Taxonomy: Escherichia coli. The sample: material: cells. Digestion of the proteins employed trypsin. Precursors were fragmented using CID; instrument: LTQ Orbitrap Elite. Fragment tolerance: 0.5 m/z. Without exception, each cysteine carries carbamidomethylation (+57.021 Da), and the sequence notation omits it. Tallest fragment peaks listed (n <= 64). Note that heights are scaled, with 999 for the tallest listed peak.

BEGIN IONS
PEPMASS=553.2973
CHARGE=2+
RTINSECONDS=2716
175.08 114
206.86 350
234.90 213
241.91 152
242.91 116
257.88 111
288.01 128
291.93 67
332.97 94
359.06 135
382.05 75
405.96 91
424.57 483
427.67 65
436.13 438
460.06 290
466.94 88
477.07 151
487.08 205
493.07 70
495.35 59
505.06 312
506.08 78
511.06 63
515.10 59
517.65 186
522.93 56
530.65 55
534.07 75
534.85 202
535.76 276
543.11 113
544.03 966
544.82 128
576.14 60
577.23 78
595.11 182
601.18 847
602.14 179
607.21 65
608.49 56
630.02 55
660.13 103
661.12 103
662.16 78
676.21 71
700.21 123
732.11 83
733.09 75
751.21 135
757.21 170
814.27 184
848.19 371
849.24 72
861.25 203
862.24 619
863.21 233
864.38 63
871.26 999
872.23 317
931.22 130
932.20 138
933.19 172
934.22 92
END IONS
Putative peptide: AYGGGVNQALR - 90%
Modified residues: none | Molecular formula: C47H76N16O15 | Calculated monoisotopic mass: 1104.5676 Da | Precursor mass error: +11.2 ppm | Share of listed intensity explained: 53% | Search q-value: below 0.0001 | Protein: IMPACT family member YigZ (yigZ, P27862) | Protein's organism: Escherichia coli
Fragment annotation: 175.08 -> y1+, 288.01 -> y2+, 359.06 -> y3+, 487.08 -> y4+, 601.18 -> y5+, 700.21 -> y6+, 757.21 -> y7+, 814.27 -> y8+, 871.26 -> y9+, 436.13 -> y9++, 517.65 -> y10++, 234.90 -> b2+, 291.93 -> b3+, 405.96 -> b5+, 505.06 -> b6+, 931.22 -> b10+, 206.86 -> a2+, 477.07 -> a6+, 544.03 -> p-H2O++, 506.08 -> b6+ 13C, 602.14 -> y5+ 13C, 872.23 -> y9+ 13C